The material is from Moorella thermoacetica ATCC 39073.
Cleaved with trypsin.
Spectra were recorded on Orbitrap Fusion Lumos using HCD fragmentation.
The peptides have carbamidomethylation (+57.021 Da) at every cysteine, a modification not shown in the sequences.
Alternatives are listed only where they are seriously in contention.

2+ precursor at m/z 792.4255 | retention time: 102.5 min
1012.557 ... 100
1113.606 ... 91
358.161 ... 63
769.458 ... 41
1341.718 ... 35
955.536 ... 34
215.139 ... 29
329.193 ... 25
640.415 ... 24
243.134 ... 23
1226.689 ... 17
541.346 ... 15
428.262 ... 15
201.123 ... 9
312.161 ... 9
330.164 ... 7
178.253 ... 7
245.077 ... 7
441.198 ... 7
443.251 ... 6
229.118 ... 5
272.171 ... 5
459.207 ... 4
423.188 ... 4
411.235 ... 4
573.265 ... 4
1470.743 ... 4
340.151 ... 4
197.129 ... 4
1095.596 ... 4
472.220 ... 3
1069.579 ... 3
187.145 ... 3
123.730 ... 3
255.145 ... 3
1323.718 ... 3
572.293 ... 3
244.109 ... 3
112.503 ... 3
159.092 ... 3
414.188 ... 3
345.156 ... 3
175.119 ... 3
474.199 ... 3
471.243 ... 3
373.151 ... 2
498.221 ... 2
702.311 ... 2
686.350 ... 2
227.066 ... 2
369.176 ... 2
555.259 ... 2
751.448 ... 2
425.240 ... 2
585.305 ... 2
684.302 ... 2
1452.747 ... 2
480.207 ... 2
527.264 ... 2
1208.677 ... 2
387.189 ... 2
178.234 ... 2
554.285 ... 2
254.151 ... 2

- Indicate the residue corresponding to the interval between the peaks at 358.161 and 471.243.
  The separation is 113.082, consistent with leucine or isoleucine (L/I) at residue mass 113.084.

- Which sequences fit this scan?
  LEDLTGWEVIVGPR
Match confidence: very strong

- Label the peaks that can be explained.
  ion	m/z
imm. W	159.092
y1	175.119
int. DL-CO	201.123
a2	215.139
int. ED-H2O	227.066
int. DL	229.118
b2	243.134
int. GW	244.109
int. ED	245.077
int. VGP	254.151
y2-NH3	255.145
y2	272.171
y3	329.193
a3	330.164
b3-H2O	340.151
int. TGW	345.156
b3	358.161
int. GWE	373.151
int. DLTG	387.189
y4-NH3	411.235
y4	428.262
a4	443.251
int. EDLT	459.207
b4	471.243
int. GWEV	472.220
int. TGWE	474.199
y5	541.346
b5-H2O	554.285
b5	572.293
y6	640.415
y7-H2O	751.448
y7	769.458
y8	955.536
y9	1012.557
y10-H2O	1095.596
y10	1113.606
y11-H2O	1208.677
y11	1226.689
y12-H2O	1323.718
y12	1341.718
y13-H2O	1452.747

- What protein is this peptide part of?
  Corrinoid/iron-sulfur protein large subunit (acsC, Q07340), residues 418 to 431; it is shared, with other genes numbering 1.

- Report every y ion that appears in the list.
  y1, y2, y3, y4, y5, y6, y7, y8, y9, y10, y11 and y12.

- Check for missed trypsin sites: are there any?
  Missed sites: 0.

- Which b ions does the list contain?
  b2, b3, b4 and b5.